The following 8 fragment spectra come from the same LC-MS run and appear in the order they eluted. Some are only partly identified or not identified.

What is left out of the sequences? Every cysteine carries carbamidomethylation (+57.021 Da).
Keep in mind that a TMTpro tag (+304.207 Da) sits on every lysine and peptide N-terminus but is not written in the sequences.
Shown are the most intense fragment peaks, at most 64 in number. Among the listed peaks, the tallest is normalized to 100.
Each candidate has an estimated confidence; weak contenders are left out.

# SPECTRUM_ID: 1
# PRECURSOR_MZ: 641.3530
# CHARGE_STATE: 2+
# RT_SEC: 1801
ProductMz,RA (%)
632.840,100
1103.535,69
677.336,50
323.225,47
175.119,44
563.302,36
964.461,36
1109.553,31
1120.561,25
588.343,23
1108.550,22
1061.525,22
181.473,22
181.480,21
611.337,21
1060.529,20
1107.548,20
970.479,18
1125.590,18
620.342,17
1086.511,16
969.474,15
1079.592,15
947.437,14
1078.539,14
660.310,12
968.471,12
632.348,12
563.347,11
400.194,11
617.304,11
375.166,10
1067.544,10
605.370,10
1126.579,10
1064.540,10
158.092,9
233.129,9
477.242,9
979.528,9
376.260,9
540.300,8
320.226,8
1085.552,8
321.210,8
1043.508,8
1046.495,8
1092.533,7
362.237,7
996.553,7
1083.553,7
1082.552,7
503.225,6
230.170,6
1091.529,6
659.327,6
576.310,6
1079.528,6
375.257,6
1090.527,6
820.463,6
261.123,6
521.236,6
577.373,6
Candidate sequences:
1. GSRPYNQR - fairly high
Order taken from the database: S2-R3, P4-N6
Explained peaks:
| m/z | ion |
|---|---|
| 158.092 | y1-NH3+ |
| 175.119 | y1+ |
| 362.237 | b1+ |
| 375.166 | internal PYN |
| 400.194 | y3-NH3+ |
| 503.225 | internal PYNQ |
| 577.373 | a3+ |
| 588.343 | b3-NH3+ |
| 605.370 | b3+ |
| 632.348 | parent-H2O++ |
| 632.840 | parent-NH3++ |
| 660.310 | y5-NH3+ |
| 677.336 | y5+ |
| 979.528 | b6+ |

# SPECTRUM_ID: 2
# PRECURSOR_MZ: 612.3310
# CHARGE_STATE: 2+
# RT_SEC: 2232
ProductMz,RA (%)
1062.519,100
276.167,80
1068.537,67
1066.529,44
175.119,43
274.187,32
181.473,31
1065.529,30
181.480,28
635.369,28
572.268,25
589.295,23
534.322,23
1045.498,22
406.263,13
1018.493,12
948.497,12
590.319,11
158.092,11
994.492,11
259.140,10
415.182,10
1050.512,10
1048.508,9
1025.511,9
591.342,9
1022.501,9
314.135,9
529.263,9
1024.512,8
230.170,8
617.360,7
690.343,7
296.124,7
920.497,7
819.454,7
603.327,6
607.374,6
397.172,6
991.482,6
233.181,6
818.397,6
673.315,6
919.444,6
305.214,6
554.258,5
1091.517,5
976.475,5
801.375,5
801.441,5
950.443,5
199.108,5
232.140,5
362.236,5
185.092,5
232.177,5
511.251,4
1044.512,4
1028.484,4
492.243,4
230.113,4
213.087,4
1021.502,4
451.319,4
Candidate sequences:
1. TQTPSETR - high
Order taken from the database: none
Explained peaks:
| m/z | ion |
|---|---|
| 158.092 | y1-NH3+ |
| 175.119 | y1+ |
| 259.140 | y2-NH3+ |
| 276.167 | y2+ |
| 296.124 | internal PSE-H2O |
| 305.214 | whole tag |
| 314.135 | internal PSE |
| 406.263 | b1+ |
| 415.182 | internal TPSE |
| 492.243 | y4+ |
| 534.322 | b2+ |
| 572.268 | y5-NH3+ |
| 589.295 | y5+ |
| 603.327 | parent-H2O++ |
| 607.374 | a3+ |
| 617.360 | b3-H2O+ |
| 635.369 | b3+ |
| 673.315 | y6-NH3+ |
| 690.343 | y6+ |
| 801.375 | y7-NH3+ |
| 801.441 | b5-H2O+ |
| 818.397 | y7+ |
| 819.454 | b5+ |
| 920.497 | a6+ |
| 948.497 | b6+ |

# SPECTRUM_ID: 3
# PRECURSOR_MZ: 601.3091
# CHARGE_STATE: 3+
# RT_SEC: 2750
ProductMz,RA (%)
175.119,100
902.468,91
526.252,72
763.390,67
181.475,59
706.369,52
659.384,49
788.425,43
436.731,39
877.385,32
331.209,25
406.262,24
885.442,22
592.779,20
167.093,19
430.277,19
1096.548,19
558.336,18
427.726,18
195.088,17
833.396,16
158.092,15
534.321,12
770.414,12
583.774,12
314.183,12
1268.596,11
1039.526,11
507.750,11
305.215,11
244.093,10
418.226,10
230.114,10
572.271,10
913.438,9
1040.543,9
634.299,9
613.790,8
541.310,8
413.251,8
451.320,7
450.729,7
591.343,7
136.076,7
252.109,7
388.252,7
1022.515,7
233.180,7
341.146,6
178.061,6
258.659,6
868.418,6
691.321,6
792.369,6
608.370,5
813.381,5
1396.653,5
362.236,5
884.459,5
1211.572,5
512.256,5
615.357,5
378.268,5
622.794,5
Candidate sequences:
1. TQGDGHNETQVGVR - high
Order taken from the database: G12-V13
Explained peaks:
| m/z | ion |
|---|---|
| 158.092 | y1-NH3+ |
| 167.093 | internal GH-CO |
| 175.119 | y1+ |
| 195.088 | internal GH |
| 230.114 | internal TQ |
| 244.093 | internal NE |
| 252.109 | internal HN |
| 305.215 | whole tag |
| 314.183 | y3-NH3+ |
| 331.209 | y3+ |
| 378.268 | a1+ |
| 406.262 | b1+ |
| 413.251 | y4-NH3+ |
| 430.277 | y4+ |
| 450.729 | b6++ |
| 507.750 | b7++ |
| 534.321 | b2+ |
| 541.310 | y5-NH3+ |
| 558.336 | y5+ |
| 572.271 | b8++ |
| 591.343 | b3+ |
| 613.790 | b9-H2O++ |
| 622.794 | b9++ |
| 659.384 | y6+ |
| 706.369 | b4+ |
| 763.390 | b5+ |
| 770.414 | y7-H2O+ |
| 788.425 | y7+ |
| 884.459 | y8-H2O+ |
| 885.442 | y8-NH3+ |
| 902.468 | y8+ |
| 1039.526 | y9+ |
| 1096.548 | y10+ |
| 1211.572 | y11+ |
| 1268.596 | y12+ |
| 1396.653 | y13+ |

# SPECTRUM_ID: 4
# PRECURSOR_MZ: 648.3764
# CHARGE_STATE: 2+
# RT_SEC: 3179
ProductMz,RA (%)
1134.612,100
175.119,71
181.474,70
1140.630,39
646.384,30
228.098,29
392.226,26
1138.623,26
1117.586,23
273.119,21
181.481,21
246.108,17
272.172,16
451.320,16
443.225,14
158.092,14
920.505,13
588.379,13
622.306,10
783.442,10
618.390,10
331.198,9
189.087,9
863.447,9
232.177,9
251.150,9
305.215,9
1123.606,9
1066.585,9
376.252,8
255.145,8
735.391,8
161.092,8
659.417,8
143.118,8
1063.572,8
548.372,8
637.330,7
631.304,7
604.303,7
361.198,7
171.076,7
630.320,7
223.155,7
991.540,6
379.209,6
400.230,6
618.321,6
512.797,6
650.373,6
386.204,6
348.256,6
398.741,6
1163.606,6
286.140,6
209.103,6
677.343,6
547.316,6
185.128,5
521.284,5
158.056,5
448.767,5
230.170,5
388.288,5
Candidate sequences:
1. AGAEDPK - low
Explained peaks:
| m/z | ion |
|---|---|
| 305.215 | whole tag |
| 348.256 | a1+ |
| 376.252 | b1+ |
| 451.320 | y1+ |
| 548.372 | y2+ |
| 646.384 | y3-NH3+ |
| 920.505 | y6+ |

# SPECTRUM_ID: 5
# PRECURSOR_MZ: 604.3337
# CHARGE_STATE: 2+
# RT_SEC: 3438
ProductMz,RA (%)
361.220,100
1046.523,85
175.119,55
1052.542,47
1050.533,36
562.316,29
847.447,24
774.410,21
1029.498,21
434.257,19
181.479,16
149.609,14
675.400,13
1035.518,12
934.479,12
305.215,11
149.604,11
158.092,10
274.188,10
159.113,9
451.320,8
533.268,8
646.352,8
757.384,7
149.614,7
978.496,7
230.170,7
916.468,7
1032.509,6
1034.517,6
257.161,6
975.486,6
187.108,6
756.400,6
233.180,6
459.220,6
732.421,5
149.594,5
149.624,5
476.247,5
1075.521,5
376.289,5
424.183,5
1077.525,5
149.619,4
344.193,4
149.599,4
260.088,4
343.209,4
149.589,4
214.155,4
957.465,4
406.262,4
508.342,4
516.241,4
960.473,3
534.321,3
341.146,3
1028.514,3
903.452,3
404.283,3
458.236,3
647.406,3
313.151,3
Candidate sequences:
1. EQIGDSVR - high
Order taken from the database: none
Explained peaks:
| m/z | ion |
|---|---|
| 158.092 | y1-NH3+ |
| 159.113 | internal SV-CO |
| 175.119 | y1+ |
| 187.108 | internal SV |
| 257.161 | y2-NH3+ |
| 260.088 | internal GDS |
| 274.188 | y2+ |
| 305.215 | whole tag |
| 343.209 | y3-H2O+ |
| 344.193 | y3-NH3+ |
| 361.220 | y3+ |
| 406.262 | a1+ |
| 434.257 | b1+ |
| 458.236 | y4-H2O+ |
| 459.220 | y4-NH3+ |
| 476.247 | y4+ |
| 516.241 | y5-NH3+ |
| 533.268 | y5+ |
| 534.321 | a2+ |
| 562.316 | b2+ |
| 646.352 | y6+ |
| 647.406 | a3+ |
| 675.400 | b3+ |
| 732.421 | b4+ |
| 756.400 | y7-H2O+ |
| 757.384 | y7-NH3+ |
| 774.410 | y7+ |
| 847.447 | b5+ |
| 916.468 | b6-H2O+ |
| 934.479 | b6+ |

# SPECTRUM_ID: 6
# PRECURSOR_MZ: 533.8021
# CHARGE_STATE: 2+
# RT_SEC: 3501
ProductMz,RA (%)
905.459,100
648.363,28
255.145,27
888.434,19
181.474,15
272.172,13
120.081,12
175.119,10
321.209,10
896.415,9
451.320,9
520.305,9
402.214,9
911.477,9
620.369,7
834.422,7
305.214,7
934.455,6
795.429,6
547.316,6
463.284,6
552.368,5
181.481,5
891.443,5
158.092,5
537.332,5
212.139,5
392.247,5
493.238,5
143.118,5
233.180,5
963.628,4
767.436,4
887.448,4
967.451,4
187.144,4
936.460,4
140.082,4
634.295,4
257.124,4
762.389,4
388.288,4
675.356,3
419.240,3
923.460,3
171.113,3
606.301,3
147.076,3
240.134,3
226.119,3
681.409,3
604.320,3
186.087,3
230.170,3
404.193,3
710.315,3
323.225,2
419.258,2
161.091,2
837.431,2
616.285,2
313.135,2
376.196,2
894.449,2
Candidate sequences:
1. SAGQFPR - high
Order taken from the database: none
Explained peaks:
| m/z | ion |
|---|---|
| 120.081 | Imm-F |
| 158.092 | y1-NH3+ |
| 175.119 | y1+ |
| 255.145 | y2-NH3+ |
| 257.124 | internal AGQ |
| 272.172 | y2+ |
| 305.214 | whole tag |
| 392.247 | b1+ |
| 402.214 | y3-NH3+ |
| 404.193 | internal AGQF |
| 419.240 | y3+ |
| 463.284 | b2+ |
| 520.305 | b3+ |
| 604.320 | y5+ |
| 620.369 | a4+ |
| 648.363 | b4+ |
| 675.356 | y6+ |
| 767.436 | a5+ |
| 795.429 | b5+ |

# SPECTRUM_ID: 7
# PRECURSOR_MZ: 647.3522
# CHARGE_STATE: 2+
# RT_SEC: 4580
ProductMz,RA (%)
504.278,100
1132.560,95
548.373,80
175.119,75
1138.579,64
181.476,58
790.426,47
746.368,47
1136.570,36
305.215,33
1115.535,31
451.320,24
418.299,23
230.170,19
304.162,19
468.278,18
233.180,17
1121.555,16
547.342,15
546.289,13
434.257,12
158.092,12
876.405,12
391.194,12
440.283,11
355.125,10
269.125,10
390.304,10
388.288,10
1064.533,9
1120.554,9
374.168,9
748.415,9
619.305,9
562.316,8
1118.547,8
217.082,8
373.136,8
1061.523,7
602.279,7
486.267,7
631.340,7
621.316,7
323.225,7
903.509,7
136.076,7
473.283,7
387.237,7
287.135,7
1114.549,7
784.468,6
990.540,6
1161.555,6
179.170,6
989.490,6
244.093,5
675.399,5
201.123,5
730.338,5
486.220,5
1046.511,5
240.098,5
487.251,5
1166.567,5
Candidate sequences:
1. LEQDLSER - high
Order taken from the database: none
Explained peaks:
| m/z | ion |
|---|---|
| 158.092 | y1-NH3+ |
| 175.119 | y1+ |
| 287.135 | y2-NH3+ |
| 304.162 | y2+ |
| 305.215 | whole tag |
| 355.125 | internal EQD-H2O |
| 373.136 | internal EQD |
| 374.168 | y3-NH3+ |
| 390.304 | a1+ |
| 391.194 | y3+ |
| 418.299 | b1+ |
| 486.220 | internal EQDL |
| 486.267 | y4-H2O+ |
| 487.251 | y4-NH3+ |
| 504.278 | y4+ |
| 547.342 | b2+ |
| 602.279 | y5-NH3+ |
| 619.305 | y5+ |
| 675.399 | b3+ |
| 730.338 | y6-NH3+ |
| 790.426 | b4+ |
| 876.405 | y7+ |
| 903.509 | b5+ |
| 990.540 | b6+ |

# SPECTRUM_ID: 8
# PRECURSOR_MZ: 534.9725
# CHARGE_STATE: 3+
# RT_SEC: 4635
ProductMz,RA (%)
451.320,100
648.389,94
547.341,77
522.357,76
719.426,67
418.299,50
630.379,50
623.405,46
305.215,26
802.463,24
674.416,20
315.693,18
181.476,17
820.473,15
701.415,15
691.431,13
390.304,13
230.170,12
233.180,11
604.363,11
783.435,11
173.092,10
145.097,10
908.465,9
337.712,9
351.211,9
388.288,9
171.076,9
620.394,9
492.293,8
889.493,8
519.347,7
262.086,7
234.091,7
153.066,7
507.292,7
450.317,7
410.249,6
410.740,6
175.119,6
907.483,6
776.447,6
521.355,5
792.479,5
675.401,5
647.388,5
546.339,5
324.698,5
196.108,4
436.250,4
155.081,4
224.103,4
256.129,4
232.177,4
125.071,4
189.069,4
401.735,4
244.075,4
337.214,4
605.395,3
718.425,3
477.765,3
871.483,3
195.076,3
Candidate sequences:
1. LETATCTAK - high
Order taken from the database: none
Explained peaks:
| m/z | ion |
|---|---|
| 145.097 | internal TA-CO |
| 155.081 | internal TA-H2O |
| 173.092 | internal TA |
| 234.091 | internal TC-CO |
| 244.075 | internal TC-H2O |
| 262.086 | internal TC |
| 305.215 | whole tag |
| 390.304 | a1+ |
| 418.299 | b1+ |
| 451.320 | y1+ |
| 519.347 | a2+ |
| 522.357 | y2+ |
| 547.341 | b2+ |
| 605.395 | y3-H2O+ |
| 620.394 | a3+ |
| 623.405 | y3+ |
| 630.379 | b3-H2O+ |
| 648.389 | b3+ |
| 691.431 | a4+ |
| 701.415 | b4-H2O+ |
| 719.426 | b4+ |
| 783.435 | y4+ |
| 792.479 | a5+ |
| 802.463 | b5-H2O+ |
| 820.473 | b5+ |

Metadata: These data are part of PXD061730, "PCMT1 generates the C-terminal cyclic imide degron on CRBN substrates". Species in the dataset: Homo sapiens and Mus musculus. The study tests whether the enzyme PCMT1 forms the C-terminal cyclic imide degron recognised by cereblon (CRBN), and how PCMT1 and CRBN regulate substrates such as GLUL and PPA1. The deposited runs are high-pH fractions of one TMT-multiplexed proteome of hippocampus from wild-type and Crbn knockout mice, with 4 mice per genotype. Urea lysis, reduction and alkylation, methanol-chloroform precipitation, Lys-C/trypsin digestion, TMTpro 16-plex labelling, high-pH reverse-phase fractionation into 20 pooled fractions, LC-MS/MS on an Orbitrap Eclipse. Sample conditions: run type: fraction series; material: hippocampus; tmt channels: wild type and Crbn knockout mice (4 each); fraction: 7. Protein digestion was performed with trypsin. Instrument: Orbitrap Eclipse, HCD.